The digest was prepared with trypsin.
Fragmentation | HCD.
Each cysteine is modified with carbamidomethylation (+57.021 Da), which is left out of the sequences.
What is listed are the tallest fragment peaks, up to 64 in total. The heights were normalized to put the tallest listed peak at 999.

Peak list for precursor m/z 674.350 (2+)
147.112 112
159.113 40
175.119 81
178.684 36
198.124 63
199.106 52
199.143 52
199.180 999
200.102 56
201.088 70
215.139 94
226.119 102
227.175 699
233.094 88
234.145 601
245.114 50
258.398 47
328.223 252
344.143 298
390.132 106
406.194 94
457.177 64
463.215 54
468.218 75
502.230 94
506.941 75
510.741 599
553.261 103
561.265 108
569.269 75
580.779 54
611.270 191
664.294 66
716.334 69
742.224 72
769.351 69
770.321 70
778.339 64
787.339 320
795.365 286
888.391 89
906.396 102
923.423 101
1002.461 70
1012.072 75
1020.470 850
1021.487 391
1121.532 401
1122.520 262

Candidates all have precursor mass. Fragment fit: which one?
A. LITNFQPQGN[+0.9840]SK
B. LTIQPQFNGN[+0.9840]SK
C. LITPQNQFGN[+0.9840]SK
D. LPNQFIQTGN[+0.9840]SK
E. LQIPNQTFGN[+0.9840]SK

C: LITPQNQFGN[+0.9840]SK.

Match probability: 98%
Fragment matches:
147.112  y_1
234.145  y_2
406.194  y_4
553.261  y_5
795.365  y_7
923.423  y_8
1020.470  y_9
510.741  y_9++
1121.532  y_10
561.265  y_10++
227.175  b_2
328.223  b_3
664.294  y_6-NH3
778.339  y_7-NH3
906.396  y_8-NH3
1002.461  y_9-H2O
502.230  y_9-NH3++
199.180  a_2
198.124  internal PQ-CO
199.106  internal TP
215.139  internal IT
226.119  internal PQ
468.218  internal PQNQ